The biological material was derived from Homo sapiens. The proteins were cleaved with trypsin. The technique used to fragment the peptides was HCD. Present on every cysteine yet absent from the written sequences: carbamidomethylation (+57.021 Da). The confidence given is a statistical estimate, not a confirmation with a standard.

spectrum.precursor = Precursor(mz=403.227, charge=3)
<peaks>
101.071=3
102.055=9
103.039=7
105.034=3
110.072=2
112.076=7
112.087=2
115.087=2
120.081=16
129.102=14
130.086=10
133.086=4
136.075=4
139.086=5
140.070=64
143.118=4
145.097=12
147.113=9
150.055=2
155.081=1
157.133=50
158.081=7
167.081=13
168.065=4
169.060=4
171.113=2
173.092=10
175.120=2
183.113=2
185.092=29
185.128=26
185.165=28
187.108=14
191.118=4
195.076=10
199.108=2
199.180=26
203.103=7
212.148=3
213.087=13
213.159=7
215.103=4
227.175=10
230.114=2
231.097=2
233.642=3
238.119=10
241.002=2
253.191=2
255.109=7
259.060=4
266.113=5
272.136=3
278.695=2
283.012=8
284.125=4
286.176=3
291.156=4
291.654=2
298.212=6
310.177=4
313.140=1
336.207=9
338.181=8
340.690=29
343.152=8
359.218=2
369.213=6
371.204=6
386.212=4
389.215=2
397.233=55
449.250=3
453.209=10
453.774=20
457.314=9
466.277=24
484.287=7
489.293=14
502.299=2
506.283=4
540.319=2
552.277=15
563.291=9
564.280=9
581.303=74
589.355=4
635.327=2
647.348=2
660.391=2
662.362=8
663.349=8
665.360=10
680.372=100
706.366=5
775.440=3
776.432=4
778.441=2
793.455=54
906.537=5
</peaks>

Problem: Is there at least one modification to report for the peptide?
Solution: Modifications to report: none.

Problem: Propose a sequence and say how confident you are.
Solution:
1. ETALLVDRYK, very high, 99%

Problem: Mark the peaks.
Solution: y_5 at 680.372, y_4 at 581.303, y_6++ at 397.233, y_6 at 793.455, internal AL-CO at 157.133, y_5++ at 340.690, internal LV-CO at 185.165, internal AL at 185.128, internal LL-CO at 199.180, y_3 at 466.277, y_7++ at 453.774, y_8++ at 489.293, internal VD-CO at 187.108, y_1-H2O at 129.102, b_2-H2O at 213.087, internal TA-CO at 145.097, internal LL at 227.175, y_1-NH3 at 130.086, internal TA at 173.092, y_1 at 147.113, a_1 at 102.055, y_4-H2O at 563.291, y_4-NH3 at 564.280, y_5-NH3 at 663.349, y_5-H2O at 662.362, internal LV at 213.159, internal LVDR at 484.287, a_2 at 203.103, internal VDR at 371.204, internal ALL at 298.212, y_7 at 906.537, y_4++ at 291.156, imm. Y at 136.075, y_6-NH3 at 776.432, b_3-H2O at 284.125, y_2 at 310.177, internal VD at 215.103, internal DR at 272.136, internal TAL at 286.176, y_6-H2O at 775.440, y_3-NH3 at 449.250, y_3++ at 233.642, b_2 at 231.097, imm. R-NH3 at 112.087, internal TA-H2O at 155.081

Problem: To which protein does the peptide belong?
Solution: Cleavage stimulation factor subunit 3 (CSTF3, Q12996), residues 520 to 529.

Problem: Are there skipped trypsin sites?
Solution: The enzyme failed to cut after R8, giving a count of 1.

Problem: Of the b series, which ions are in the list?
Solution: b2.

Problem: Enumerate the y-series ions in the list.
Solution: y1, y2, y3, y4, y5, y6, y7 and y8.